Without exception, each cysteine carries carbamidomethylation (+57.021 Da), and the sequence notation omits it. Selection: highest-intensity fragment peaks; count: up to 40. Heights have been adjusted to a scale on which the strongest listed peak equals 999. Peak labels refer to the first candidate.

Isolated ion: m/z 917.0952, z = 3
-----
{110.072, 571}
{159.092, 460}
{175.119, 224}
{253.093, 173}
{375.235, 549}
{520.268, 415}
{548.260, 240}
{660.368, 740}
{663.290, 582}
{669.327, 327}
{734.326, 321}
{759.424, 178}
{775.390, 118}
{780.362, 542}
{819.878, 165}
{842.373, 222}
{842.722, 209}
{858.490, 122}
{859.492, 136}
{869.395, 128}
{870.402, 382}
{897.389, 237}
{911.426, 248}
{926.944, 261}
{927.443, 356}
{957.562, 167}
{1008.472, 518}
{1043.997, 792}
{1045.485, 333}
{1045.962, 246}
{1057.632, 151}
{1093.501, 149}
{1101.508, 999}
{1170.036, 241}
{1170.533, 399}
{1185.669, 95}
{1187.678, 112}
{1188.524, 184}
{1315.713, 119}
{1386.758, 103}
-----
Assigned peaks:
| m/z | ion |
|---|---|
| 175.119 | y1 |
| 375.235 | y3 |
| 660.368 | y6 |
| 775.390 | y7 |
| 669.327 | y11^2 |
| 819.878 | y13^2 |
| 870.402 | y14^2 |
| 926.944 | y15^2 |
| 1008.472 | y16^2 |
| 1043.997 | y17^2 |
| 1101.508 | y18^2 |
| 1170.036 | y19^2 |
| 780.362 | y19^3 |
| 548.260 | b4 |
| 663.290 | b5 |
| 734.326 | b6 |
| 897.389 | b7 |
| 842.373 | b13^2 |
| 1093.501 | b9-18 |
| 520.268 | a4 |
| 869.395 | a7 |
| 253.093 | internal HD |
| 110.072 | imm H |
| 159.092 | imm W |
| 927.443 | y15^2 iso1 |
| 1170.533 | y19^2 iso1 |
Candidate: [-17.0265]-QIWHDAYLTWDRDQYDGLDSIR
Estimated probability: 99%
Modifications: cyclisation to pyroglutamate on the N-terminus; Elemental formula: C124H173N33O39; Matched intensity: 81%; From protein: Neuronal acetylcholine receptor subunit alpha-9 (CHRNA9, Q9UGM1); Position in protein: 85-106; Measured neutral mass: 2748.264 Da; Order not shown by the fragments: Q1-W3, W10-D11, R12-D13, Q14-Y15, G17-D19, S20-I21

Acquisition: The biological source of the sample is Homo sapiens. Proteins were subjected to digestion with trypsin. Fragmentation mode: HCD.